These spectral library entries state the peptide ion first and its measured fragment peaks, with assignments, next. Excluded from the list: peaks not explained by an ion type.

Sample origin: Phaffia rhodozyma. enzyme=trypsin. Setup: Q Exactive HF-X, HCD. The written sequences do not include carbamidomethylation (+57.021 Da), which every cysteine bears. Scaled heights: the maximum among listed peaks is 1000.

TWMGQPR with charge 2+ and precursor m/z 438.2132
158.092;24(y1-NH3)  159.092;111(imm. W)  175.119;126(y1)  255.145;133(y2-NH3)  260.139;1000(a2)
270.124;44(b2-H2O)  272.171;79(y2)  288.134;470(b2)  379.177;53(y6-NH3(2+))  457.251;272(y4)
Confidence: very strong

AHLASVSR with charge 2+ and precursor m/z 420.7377
110.072;545(imm. H)  175.119;1000(y1)  181.108;199(a2)  209.103;853(b2)  322.187;220(b3)
385.219;228(y7(2+))  519.289;571(y5)  632.373;860(y6)
Confidence: very strong

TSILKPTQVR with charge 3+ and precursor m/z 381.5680
161.092;238(a2)  175.119;190(y1)  189.087;165(b2)  300.676;80(y5(2+))  364.724;138(y6(2+))
503.292;65(y4)  521.323;93(y9(2+))  600.346;1000(y5)  728.441;176(y6)  841.523;91(y7)
Confidence: very strong